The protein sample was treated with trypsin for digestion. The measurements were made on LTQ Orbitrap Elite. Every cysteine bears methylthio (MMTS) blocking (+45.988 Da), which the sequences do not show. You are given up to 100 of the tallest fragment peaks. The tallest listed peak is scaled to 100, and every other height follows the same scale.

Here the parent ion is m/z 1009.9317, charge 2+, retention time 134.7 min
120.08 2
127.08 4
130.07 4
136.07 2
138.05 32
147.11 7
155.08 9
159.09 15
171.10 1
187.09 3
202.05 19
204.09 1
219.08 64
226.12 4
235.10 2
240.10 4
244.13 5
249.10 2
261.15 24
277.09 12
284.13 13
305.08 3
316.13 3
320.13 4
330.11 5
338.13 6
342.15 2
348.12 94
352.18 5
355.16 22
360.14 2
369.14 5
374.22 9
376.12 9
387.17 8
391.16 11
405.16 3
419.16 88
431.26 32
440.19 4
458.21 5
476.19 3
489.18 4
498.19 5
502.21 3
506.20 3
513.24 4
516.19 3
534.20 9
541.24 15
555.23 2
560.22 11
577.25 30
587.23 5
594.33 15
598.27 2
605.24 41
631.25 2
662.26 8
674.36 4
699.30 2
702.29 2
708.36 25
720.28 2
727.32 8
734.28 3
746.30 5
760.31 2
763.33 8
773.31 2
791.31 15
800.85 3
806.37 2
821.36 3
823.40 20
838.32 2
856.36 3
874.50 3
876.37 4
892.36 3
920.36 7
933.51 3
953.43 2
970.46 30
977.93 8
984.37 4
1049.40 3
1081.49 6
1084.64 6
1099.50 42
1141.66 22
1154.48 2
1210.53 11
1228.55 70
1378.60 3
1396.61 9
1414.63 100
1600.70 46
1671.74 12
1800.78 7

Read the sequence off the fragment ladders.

Neutral precursor mass: 2017.849 Da, from m/z 1009.9317 at charge 2+.

y ions: C-terminus first, starting mass water plus a proton (19.018):
y1 147.11: +128.09 = K
y2 261.15: +114.04 = N
y4 431.26: +170.11 = a gap (could be A + V, or G + L/I, in either order)
y5 594.33: +163.07 = Y
y6 708.36: +114.03 = N
y7 823.40: +115.04 = D
y8 970.46: +147.06 = F
y9 1099.50: +129.04 = E
y10 1228.55: +129.05 = E
y11 1414.63: +186.08 = W
y12 1600.70: +186.07 = W
y13 1671.74: +71.04 = A
y14 1800.78: +129.04 = E
Difference between MH+ and the last y ion: 218.08 = a gap (could be A + M(+15.99), or M + S, in either order)

Start at 1.007 (a proton) and follow the b series from the N-terminus:
b2 219.08: +218.07 = a gap (could be A + M(+15.99), or M + S, in either order)
b3 348.12: +129.04 = E
b4 419.16: +71.04 = A
b5 605.24: +186.08 = W
b6 791.31: +186.07 = W
b7 920.36: +129.05 = E
b8 1049.40: +129.04 = E

Result: <218.07>EAWWEEFDNY<170.11>NK, incomplete where a mass is shown.

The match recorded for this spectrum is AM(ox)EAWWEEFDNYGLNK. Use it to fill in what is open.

The gap of 218.07 is AM(ox), calculated 218.073.
The gap of 170.11 is GL, calculated 170.106.
Calculated mass 2017.852 Da; observed 2017.849 Da.

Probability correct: 0.99
Ion assignments:
120.08  imm(F)
136.07  imm(Y)
147.11  y1
155.08  b2-CH4SO
159.09  imm(W)
219.08  b2
244.13  y2-NH3
261.15  y2
277.09  int M(ox)E
284.13  b3-CH4SO
316.13  int WE
320.13  a3
330.11  b3-H2O
348.12  b3
355.16  b4-CH4SO
387.17  int EAW
391.16  a4
419.16  b4
431.26  y4
502.21  int WWE
534.20  int M(ox)EAW
541.24  b5-CH4SO
577.25  a5
587.23  b5-H2O
594.33  y5
605.24  b5
631.25  int WWEE
699.30  y11-NH3++
708.36  y6
727.32  b6-CH4SO
763.33  a6
773.31  b6-H2O
791.31  b6
800.85  y12++
806.37  y7-NH3
823.40  y7
856.36  b7-CH4SO
892.36  a7
920.36  b7
953.43  y8-NH3
970.46  y8
977.93  parent-CH4SO++
1049.40  b8
1081.49  y9-H2O
1099.50  y9
1210.53  y10-H2O
1228.55  y10
1396.61  y11-H2O
1414.63  y11
1600.70  y12
1671.74  y13
1800.78  y14
Probably co-isolated: EQEEFNVGPLSILNNSVK/2 at m/z 1009.01, with b4 516.19, y8 874.50, b7 876.37, y11 1141.66